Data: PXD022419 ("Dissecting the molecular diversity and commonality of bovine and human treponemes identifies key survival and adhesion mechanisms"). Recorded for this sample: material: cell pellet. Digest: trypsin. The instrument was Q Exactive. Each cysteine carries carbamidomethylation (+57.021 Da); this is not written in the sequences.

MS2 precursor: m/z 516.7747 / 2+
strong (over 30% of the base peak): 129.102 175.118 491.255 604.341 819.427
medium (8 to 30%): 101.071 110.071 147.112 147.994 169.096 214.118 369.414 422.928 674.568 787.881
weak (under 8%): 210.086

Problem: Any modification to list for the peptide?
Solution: None to report.

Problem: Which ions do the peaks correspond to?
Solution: [(819.427, "y7"), (604.341, "y5"), (491.255, "y4"), (175.118, "y1"), (214.118, "b2"), (101.071, "imm. Q")]

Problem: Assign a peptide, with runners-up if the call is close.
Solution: VNSQLSTQR
P(correct): 98%

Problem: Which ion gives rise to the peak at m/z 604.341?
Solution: The peak at m/z 604.341 comes from y5, that is, the last 5 residues (LSTQR), charge 1+.

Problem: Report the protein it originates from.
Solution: Flagellar hook-associated protein 3 (HMPREF9195_00147, A0AA87TG09, Treponema medium), residues 27 to 35.

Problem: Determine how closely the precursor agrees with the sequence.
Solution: theoretical_mz=516.7753; error=-1.1 ppm.

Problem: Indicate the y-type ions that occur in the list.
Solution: y1, y4, y5 and y7.